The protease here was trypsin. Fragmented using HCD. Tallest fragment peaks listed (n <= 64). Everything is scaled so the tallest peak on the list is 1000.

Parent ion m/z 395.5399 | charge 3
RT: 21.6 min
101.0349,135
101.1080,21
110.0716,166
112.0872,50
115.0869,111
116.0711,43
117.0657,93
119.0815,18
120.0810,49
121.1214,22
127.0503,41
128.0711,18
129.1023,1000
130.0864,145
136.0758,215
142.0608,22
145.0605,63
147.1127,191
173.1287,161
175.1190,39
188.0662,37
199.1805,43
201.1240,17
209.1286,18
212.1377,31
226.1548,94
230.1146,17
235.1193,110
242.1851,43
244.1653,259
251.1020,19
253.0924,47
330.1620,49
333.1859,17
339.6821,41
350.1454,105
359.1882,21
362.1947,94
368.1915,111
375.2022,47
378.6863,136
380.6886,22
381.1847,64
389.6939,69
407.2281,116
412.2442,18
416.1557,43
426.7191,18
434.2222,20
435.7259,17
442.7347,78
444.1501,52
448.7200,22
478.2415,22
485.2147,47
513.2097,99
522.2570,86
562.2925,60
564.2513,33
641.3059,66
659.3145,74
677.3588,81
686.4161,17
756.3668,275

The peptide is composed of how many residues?
Peptide length = 10 residues.

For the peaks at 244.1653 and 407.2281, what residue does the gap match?
The separation is 163.0628, consistent with tyrosine (Y) at residue mass 163.0633.

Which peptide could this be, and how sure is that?
1. (+43.01)-GSLKPHDYPK, probability 99%

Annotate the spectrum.
b1 101.0349 | immonium K 101.1080 | immonium H 110.0716 | y1-H2O 129.1023 | y1-NH3 130.0864 | immonium Y 136.0758 | y1 147.1127 | internal-SL-CO 173.1287 | b2 188.0662 | internal-SL 201.1240 | y2-H2O 226.1548 | internal-PH 235.1193 | internal-LK 242.1851 | y2 244.1653 | internal-HD 253.0924 | y5++ 330.1620 | y8+++ 333.1859 | internal-PHD 350.1454 | y9+++ 362.1947 | y6++ 378.6863 | b7-H2O++ 380.6886 | b7-NH3++ 381.1847 | b7++ 389.6939 | y3 407.2281 | internal-HDY 416.1557 | y7-NH3++ 434.2222 | y7++ 442.7347 | internal-KPHD 478.2415 | internal-PHDY 513.2097 | y4 522.2570 | y5-H2O 641.3059 | y5 659.3145 | y6 756.3668